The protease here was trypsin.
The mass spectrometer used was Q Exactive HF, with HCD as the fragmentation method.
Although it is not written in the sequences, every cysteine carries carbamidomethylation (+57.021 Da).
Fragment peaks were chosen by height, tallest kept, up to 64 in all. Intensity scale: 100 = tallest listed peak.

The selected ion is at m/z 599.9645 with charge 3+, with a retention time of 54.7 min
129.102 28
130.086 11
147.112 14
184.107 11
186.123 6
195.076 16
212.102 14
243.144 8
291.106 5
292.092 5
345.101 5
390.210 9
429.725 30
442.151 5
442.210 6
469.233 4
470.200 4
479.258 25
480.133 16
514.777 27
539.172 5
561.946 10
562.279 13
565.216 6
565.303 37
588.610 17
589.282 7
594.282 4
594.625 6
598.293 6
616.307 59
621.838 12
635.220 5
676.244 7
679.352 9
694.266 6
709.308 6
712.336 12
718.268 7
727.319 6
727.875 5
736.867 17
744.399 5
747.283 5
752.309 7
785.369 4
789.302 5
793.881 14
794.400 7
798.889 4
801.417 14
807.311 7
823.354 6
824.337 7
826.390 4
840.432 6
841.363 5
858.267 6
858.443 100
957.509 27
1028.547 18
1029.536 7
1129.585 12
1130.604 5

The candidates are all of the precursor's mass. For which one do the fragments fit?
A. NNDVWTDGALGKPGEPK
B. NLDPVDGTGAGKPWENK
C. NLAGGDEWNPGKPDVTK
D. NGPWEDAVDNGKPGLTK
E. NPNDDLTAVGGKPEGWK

E, i.e. NPNDDLTAVGGKPEGWK. Tally of matched b and y ions: 3 for A, 5 for B, 2 for C, 2 for D and 20 for E.

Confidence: 99%
Peaks accounted for: y(1)-H2O 129.102 | y(1)-NH3 130.086 | y(1) 147.112 | a(2) 184.107 | GK internal 186.123 | b(2)-NH3 195.076 | b(2) 212.102 | GGK internal 243.144 | NDD internal 345.101 | y(3) 390.210 | y(8)++ 429.725 | PNDD internal 442.151 | PEGW internal 470.200 | y(9)++ 479.258 | y(10)++ 514.777 | b(5)-NH3 539.172 | y(16)+++ 561.946 | y(16)+++ isotope 562.279 | y(11)++ 565.303 | precursor-NH3+++ 594.282 | y(5)-H2O 598.293 | y(5) 616.307 | y(12)++ 621.838 | y(13)++ 679.352 | y(14)++ 736.867 | y(6) 744.399 | b(7)-H2O 752.309 | y(15)-NH3++ 785.369 | y(15)++ 793.881 | y(7) 801.417 | b(8)-H2O 823.354 | b(8)-NH3 824.337 | b(16)++ 826.390 | y(8)-H2O 840.432 | b(8) 841.363 | y(8) 858.443 | y(9) 957.509 | y(10) 1028.547 | y(11) 1129.585